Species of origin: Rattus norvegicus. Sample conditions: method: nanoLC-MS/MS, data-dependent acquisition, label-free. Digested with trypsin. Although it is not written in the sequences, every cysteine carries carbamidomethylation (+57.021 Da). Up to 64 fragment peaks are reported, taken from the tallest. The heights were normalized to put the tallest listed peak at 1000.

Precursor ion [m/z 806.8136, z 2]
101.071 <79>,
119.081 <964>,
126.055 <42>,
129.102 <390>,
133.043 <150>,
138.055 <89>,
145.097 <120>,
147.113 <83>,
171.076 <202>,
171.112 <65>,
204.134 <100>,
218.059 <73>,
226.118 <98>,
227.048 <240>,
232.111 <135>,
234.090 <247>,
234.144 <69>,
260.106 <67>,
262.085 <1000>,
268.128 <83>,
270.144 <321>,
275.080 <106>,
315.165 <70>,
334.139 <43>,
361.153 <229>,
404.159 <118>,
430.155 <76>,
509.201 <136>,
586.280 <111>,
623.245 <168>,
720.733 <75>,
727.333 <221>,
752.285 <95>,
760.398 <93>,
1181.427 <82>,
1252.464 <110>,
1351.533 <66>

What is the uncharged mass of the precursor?
(m/z − 1.00728) × 2 = 1611.613 Da.

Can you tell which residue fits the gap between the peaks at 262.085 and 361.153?
Taking the difference yields 99.068, in agreement with valine (V), residue mass 99.068.

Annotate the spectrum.
C(cam) immonium	133.043
a2	234.090
y2	234.144
b2	262.085
b3	361.153
internal-CDK	404.159
internal-ADEN	430.155
y4	509.201
y5	623.245
y6	752.285
y10	1181.427
y11	1252.464
y12	1351.533

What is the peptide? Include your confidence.
1) TCVADENAENCDKS, 99%

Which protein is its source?
Albumin (Alb, P02770), residues 76 to 89.

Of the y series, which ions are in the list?
y2, y4, y5, y6, y10, y11 and y12.